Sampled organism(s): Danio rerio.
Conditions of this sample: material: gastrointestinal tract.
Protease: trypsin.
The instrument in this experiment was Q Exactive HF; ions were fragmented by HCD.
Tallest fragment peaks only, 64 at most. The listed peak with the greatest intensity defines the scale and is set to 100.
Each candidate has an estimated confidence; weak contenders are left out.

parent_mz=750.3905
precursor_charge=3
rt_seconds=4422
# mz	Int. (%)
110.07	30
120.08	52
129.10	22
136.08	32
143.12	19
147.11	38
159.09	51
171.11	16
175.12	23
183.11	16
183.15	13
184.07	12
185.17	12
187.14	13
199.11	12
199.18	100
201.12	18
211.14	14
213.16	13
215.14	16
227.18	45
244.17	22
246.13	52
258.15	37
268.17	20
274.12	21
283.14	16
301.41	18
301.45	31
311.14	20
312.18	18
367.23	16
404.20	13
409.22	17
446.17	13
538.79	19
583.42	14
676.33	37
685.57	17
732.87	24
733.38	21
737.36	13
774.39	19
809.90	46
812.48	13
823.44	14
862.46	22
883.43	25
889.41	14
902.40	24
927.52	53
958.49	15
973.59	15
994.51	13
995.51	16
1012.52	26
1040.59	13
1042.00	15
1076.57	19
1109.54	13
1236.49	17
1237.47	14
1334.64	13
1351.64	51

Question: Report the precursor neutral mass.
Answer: Applying (m/z − 1.00728) × 3 yields 2248.150 Da.

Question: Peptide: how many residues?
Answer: It has 21 residues.

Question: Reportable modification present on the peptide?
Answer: Yes, this peptide has carbamidomethylation on C19.

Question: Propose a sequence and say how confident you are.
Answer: LISAVFPGIPDHLDAAVEC[Carbamidomethyl]PK (confidence 99%)

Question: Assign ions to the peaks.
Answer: [(147.11, "y1"), (244.17, "y2"), (404.20, "y3"), (774.39, "y7"), (889.41, "y8"), (1351.64, "y12"), (676.33, "y12 2+"), (732.87, "y13 2+"), (809.90, "y15 2+"), (883.43, "y16 2+"), (227.18, "b2"), (129.10, "y1-H2O"), (367.23, "b4-H2O"), (994.51, "b19-H2O 2+"), (199.18, "a2"), (258.15, "int(SAV)"), (268.17, "int(PGI)"), (110.07, "immonium H"), (120.08, "immonium F")]